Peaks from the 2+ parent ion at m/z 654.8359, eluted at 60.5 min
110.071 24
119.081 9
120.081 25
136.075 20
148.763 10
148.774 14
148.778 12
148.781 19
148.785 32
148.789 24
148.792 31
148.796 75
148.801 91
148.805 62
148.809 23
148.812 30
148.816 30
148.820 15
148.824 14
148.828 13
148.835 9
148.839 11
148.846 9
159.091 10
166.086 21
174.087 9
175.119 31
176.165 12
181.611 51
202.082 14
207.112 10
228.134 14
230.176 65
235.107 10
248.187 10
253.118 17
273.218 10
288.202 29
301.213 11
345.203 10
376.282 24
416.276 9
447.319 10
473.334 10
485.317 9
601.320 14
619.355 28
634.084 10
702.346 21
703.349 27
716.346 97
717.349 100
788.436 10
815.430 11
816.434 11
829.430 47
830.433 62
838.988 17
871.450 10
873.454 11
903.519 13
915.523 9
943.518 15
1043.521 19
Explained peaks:
166.086,y1
253.118,y2
301.213,b1
601.320,b4
716.346,b5
829.430,b6
235.107,y2-18
273.218,a1
120.081,imm. F
Peptide matches:
#1 (tmt)-AANDDLLNSF	near certain
Modifications: a TMT 6/10/11-plex tag on the N-terminus | Mass error: +0.9 ppm | Species: Escherichia coli | Precursor neutral mass: 1307.657 Da | Peptide ends: one end was not made by the enzyme | Residues whose order the peaks leave open: A2-D4, L7-N8

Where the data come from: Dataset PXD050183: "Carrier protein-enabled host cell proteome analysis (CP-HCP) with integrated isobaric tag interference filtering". The sample analysed here came from Escherichia coli. Sample conditions: strain: DH5-alpha; material: cell lysate digest; medium: LB broth. Enzyme used for proteolysis: trypsin. Fragmentation: HCD; instrument: Orbitrap Fusion.